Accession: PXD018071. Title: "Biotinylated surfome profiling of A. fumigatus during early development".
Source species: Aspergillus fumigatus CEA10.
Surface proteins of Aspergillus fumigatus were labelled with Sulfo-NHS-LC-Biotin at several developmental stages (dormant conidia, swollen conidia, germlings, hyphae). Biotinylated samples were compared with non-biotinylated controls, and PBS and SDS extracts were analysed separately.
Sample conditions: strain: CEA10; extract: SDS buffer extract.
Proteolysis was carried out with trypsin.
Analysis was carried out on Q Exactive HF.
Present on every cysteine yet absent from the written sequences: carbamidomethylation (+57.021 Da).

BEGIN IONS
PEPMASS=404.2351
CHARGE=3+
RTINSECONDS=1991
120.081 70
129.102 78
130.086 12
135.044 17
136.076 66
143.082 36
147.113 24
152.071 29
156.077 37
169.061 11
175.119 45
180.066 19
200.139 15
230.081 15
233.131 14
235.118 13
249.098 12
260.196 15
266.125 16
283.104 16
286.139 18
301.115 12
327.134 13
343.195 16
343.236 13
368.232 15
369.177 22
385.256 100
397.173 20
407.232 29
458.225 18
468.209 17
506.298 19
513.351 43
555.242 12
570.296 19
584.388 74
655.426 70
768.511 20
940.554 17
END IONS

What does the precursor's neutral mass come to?
1209.683 Da, from (m/z − 1.00728) × 3.

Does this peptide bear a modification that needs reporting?
No reportable modification.

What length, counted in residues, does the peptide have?
Length: 12 residues.

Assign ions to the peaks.
y1 +R	175.119
y3 +PI	385.256
y4 +K	513.351
y5 +A	584.388
y6 +A	655.426
y7 +L	768.511
y9 +GD	940.554
b2 +AA	143.082
y3-17	368.232
GDL internal	286.139
QGD internal	301.115

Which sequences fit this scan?
1) AAQGDLAAKPIR (prob. 99%)
Probably mixed in: KDVDNAYM(+15.99)IK (3+, m/z 404.87): y1 147.113, y2 260.196, b3 343.195, y3 407.232, b4 458.225, y4 570.296